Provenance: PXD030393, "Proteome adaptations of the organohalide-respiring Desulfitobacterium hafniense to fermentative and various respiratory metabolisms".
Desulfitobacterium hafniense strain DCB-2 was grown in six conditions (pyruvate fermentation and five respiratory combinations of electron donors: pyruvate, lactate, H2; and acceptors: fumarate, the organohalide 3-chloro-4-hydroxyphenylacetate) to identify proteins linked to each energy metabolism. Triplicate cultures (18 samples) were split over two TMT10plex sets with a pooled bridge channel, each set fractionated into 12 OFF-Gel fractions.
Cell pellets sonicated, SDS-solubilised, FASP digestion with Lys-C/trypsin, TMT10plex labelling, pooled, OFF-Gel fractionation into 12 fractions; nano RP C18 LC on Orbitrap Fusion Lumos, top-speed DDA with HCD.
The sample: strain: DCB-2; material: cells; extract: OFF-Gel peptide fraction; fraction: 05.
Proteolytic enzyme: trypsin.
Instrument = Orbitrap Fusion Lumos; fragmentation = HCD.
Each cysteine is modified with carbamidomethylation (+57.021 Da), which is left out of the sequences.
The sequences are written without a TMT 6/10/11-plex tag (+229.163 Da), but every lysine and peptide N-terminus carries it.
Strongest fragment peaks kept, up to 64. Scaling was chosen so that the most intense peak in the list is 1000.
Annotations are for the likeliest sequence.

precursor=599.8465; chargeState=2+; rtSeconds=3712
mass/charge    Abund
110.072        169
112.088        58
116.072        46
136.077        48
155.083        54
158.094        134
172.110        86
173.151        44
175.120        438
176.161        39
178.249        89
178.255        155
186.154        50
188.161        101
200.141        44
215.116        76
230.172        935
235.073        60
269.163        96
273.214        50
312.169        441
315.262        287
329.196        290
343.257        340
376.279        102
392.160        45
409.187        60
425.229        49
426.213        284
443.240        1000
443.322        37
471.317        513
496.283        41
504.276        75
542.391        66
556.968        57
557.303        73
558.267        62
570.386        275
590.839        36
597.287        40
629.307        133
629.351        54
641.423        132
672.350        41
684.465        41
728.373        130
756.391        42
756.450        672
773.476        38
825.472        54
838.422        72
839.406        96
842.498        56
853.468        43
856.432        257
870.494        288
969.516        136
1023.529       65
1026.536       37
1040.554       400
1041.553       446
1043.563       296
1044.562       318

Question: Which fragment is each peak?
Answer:
112.088  imm R-NH3
155.083  internal PG
158.094  y1-NH3
175.120  y1
215.116  y2-NH3
230.172  whole tag
312.169  y3-NH3
315.262  a1
329.196  y3
343.257  b1
425.229  y4-H2O
426.213  y4-NH3
443.240  y4
443.322  a2
471.317  b2
542.391  a3
558.267  y5
570.386  b3
590.839  parent-H2O^2
629.307  y6
641.423  b4
728.373  y7
756.450  b5
838.422  y8-H2O
839.406  y8-NH3
842.498  a6
853.468  b6-NH3
856.432  y8
870.494  b6

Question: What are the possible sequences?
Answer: IQVADNPGR, 0.99

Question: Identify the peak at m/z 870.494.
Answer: m/z 870.494 represents b6, namely the first 6 residues (IQVADN), charge 1+.

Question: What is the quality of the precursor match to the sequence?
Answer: The calculated m/z equals 599.8407; accordingly, the error equals +9.6 ppm.